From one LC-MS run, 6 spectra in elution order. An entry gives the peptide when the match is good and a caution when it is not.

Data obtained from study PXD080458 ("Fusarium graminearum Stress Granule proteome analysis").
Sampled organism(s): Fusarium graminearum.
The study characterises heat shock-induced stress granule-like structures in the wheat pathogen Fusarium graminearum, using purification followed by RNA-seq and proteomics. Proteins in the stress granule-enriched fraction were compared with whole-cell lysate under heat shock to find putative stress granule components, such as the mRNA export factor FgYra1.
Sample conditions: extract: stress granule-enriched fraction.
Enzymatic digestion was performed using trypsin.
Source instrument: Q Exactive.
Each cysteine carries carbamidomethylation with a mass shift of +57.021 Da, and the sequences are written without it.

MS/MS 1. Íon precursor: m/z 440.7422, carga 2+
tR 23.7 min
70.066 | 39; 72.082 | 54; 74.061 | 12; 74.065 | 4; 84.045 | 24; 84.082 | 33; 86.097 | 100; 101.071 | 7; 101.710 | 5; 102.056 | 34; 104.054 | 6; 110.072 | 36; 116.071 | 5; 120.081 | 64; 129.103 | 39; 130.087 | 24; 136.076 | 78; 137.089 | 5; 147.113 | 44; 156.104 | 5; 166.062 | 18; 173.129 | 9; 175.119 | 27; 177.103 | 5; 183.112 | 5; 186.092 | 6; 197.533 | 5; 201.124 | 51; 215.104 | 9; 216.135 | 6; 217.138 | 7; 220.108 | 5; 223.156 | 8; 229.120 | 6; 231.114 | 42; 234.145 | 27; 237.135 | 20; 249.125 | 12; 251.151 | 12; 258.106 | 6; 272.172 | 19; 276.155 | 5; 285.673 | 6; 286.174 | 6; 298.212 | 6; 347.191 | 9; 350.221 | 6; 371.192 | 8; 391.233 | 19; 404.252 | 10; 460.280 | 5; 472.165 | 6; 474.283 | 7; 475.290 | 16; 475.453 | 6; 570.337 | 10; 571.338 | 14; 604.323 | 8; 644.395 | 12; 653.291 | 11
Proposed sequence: no reliable match
Observed mass: 879.470 Da

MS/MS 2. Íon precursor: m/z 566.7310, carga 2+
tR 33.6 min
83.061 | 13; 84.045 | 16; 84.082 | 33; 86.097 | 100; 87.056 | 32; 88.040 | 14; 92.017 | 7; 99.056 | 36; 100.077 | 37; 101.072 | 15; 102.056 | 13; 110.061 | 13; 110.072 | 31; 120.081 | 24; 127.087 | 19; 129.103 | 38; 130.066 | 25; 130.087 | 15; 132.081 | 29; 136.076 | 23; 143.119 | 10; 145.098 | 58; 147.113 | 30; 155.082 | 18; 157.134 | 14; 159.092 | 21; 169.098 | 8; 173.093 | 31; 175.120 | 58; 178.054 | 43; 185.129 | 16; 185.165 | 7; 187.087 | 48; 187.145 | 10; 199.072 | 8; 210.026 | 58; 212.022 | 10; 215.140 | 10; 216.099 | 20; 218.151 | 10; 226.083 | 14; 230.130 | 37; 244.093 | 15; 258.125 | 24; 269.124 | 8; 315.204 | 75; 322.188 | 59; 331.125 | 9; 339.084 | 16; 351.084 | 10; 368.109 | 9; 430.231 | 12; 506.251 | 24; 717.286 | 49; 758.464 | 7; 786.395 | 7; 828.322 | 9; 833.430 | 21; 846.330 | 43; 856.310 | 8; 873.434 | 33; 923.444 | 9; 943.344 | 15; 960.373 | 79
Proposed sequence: unknown
Observed mass: 1131.447 Da

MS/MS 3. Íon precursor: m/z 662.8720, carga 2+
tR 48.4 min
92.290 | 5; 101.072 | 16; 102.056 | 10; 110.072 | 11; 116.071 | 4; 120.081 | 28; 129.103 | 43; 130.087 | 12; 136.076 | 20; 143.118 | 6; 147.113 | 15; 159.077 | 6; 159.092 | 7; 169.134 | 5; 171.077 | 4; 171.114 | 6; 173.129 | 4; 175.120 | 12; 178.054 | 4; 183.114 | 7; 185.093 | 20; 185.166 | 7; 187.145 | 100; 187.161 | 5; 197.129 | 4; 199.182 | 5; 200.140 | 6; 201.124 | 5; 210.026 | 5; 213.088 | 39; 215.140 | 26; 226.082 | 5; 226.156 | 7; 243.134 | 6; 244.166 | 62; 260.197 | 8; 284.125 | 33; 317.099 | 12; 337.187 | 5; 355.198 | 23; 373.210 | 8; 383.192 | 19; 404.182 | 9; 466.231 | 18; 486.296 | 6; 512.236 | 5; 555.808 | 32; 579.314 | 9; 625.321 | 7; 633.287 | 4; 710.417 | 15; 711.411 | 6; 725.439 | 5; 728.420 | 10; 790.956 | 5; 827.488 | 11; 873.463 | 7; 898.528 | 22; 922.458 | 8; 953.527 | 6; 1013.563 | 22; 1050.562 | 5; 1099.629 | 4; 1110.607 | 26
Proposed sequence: unknown
Observed mass: 1323.729 Da

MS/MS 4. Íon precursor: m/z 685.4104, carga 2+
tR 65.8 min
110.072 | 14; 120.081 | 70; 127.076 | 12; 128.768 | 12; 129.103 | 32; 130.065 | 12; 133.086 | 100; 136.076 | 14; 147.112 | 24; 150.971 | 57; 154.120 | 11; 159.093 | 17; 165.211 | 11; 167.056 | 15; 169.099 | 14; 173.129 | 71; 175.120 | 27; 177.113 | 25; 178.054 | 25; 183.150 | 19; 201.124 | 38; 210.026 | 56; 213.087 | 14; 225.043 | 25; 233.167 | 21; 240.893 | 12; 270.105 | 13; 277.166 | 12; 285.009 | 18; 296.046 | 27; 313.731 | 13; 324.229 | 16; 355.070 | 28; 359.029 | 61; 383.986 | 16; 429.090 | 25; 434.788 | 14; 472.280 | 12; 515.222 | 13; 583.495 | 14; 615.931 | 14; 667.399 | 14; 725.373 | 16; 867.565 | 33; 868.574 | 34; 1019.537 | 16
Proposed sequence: not identified
Observed mass: 1368.806 Da

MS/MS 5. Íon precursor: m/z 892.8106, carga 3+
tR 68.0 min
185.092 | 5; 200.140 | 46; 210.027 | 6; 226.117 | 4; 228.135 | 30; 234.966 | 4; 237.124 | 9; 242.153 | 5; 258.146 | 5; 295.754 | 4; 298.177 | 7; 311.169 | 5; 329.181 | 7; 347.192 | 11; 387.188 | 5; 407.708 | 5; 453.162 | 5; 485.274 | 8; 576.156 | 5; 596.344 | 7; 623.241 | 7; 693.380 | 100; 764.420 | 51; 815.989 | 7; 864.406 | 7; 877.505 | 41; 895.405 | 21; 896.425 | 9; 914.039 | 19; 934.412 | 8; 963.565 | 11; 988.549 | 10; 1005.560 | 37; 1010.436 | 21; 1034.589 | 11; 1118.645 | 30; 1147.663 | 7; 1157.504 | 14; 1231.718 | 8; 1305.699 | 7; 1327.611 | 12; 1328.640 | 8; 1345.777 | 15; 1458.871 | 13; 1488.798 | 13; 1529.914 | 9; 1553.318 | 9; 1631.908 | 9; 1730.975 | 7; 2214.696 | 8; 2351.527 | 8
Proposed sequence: unknown
Observed mass: 2675.410 Da

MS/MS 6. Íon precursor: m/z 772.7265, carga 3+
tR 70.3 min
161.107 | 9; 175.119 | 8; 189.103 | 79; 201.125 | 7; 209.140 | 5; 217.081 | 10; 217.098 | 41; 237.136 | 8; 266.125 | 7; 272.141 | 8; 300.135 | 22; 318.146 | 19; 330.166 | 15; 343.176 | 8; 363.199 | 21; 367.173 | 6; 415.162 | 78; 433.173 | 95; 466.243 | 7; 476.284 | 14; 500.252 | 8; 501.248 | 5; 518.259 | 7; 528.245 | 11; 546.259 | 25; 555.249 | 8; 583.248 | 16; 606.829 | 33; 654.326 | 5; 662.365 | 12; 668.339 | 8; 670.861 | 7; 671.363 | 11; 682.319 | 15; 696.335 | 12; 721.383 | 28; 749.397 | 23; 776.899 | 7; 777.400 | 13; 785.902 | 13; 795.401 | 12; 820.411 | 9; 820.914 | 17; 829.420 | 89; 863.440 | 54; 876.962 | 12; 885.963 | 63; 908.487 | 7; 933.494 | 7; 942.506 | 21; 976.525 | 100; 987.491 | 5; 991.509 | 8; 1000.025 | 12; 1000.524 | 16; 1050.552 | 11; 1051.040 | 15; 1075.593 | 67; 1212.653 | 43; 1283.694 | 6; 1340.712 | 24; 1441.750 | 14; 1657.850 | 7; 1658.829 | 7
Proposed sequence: unknown
Observed mass: 2315.158 Da